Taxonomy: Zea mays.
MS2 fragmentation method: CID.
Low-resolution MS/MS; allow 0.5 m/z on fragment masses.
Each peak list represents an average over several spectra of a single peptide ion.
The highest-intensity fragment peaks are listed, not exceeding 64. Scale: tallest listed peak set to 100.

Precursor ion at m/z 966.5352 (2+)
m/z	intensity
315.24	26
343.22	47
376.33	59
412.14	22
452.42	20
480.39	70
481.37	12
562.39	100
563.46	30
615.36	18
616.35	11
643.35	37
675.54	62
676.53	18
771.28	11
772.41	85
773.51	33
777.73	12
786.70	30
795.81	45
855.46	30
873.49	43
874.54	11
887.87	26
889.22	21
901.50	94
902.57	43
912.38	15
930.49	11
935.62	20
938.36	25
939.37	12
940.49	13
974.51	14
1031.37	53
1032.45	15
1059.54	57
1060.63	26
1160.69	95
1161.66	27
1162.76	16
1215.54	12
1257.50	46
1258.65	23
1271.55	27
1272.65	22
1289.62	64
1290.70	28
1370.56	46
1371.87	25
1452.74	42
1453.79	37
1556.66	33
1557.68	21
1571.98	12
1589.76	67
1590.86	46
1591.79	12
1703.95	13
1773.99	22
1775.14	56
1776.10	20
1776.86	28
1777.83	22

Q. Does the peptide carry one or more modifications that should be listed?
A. Yes. On the peptide: a TMT 6/10/11-plex tag on the N-terminus and a TMT 6/10/11-plex tag on K12.

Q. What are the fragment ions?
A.
a1	315.24
b1	343.22
y1	376.33
a2	452.42
b2	480.39
b2 M+1	481.37
y2	562.39
y2 M+1	563.46
a3	615.36
b3	643.35
y3	675.54
y3 M+1	676.53
b4	772.41
b4 M+1	773.51
y11++	795.81
b5-H2O	855.46
b5	873.49
b5 M+1	874.54
y5	901.50
y5 M+1	902.57
y6-H2O	940.49
b6	974.51
b7	1031.37
b7 M+1	1032.45
y7	1059.54
y7 M+1	1060.63
y8	1160.69
y8 M+1	1161.66
b9	1257.50
b9 M+1	1258.65
y9	1289.62
y9 M+1	1290.70
b10	1370.56
y10	1452.74
y10 M+1	1453.79
b11	1556.66
b11 M+1	1557.68
y11	1589.76
y11 M+1	1590.86

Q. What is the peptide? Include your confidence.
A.
#1 (tmt)-IHYETTGPEIWK(tmt) | near certain, 99%

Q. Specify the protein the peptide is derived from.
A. Cysteine synthase (P80608), residues 159 to 170.

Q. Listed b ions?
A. b1, b2, b3, b4, b5, b6, b7, b9, b10 and b11.

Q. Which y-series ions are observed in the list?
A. y1, y2, y3, y5, y7, y8, y9, y10 and y11.